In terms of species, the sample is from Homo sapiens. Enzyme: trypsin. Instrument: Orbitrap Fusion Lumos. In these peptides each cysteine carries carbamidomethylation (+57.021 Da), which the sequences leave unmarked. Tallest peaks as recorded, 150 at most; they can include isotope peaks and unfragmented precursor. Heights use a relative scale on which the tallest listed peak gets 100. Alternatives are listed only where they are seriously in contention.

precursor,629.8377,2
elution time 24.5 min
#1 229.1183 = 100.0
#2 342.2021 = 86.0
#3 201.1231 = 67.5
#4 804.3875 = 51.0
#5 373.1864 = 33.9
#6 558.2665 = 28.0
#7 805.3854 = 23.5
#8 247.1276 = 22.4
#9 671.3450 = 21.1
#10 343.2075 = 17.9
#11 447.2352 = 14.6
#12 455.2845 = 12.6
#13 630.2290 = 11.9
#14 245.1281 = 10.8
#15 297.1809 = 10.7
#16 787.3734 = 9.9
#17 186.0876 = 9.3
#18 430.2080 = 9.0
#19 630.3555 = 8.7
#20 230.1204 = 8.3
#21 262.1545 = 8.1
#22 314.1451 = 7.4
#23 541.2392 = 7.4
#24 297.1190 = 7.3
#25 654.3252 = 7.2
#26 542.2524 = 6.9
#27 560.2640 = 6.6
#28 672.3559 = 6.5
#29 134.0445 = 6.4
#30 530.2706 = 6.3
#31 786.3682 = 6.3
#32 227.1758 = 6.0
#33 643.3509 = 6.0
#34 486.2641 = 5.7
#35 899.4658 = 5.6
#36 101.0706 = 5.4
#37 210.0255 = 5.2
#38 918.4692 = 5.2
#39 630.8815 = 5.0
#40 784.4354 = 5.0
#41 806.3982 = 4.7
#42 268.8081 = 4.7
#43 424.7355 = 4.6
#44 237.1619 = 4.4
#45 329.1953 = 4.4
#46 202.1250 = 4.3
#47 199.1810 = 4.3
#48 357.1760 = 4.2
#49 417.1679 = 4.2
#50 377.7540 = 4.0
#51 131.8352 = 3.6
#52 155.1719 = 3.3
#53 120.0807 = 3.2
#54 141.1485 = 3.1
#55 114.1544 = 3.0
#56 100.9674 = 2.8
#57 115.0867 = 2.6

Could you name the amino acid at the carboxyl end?
That is aspartate (D).

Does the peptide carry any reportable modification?
Negative.

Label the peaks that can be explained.
y(1) +D (134.0445) | y(2) +L (247.1276) | y(5) +QGQ (560.2640) | y(7) +PF (804.3875) | b(2) +DI (229.1183) | b(3) +L (342.2021) | b(4) +L (455.2845) | y(3)-H2O (357.1760) | y(5)-H2O (542.2524) | y(7)-H2O (786.3682) | y(8)-H2O (899.4658) | a(2) (201.1231) | int(QG) (186.0876) | int(IL-CO) (199.1810) | int(IL) (227.1758) | int(PF) (245.1281) | int(QGQ) (314.1451) | int(PFQ) (373.1864) | int(PFQG) (430.2080) | int(PFQGQ) (558.2665) | int(PFQGQL) (671.3450) | Imm-Q (101.0706) | Imm-F (120.0807) | a(2) isotope (202.1250) | b(2) isotope (230.1204) | b(3) isotope (343.2075) | y(7) isotope (805.3854)

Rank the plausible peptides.
DILLPFQGQLD (0.99)

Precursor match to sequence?
Using the theoretical m/z of 629.8375, one obtains an error of +0.3 ppm.

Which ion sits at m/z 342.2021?
The ion at m/z 342.2021 is b(3), corresponding to the first 3 residues (DIL), charge 1+.

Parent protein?
Carboxypeptidase M (CPM, P14384), residues 391 to 401.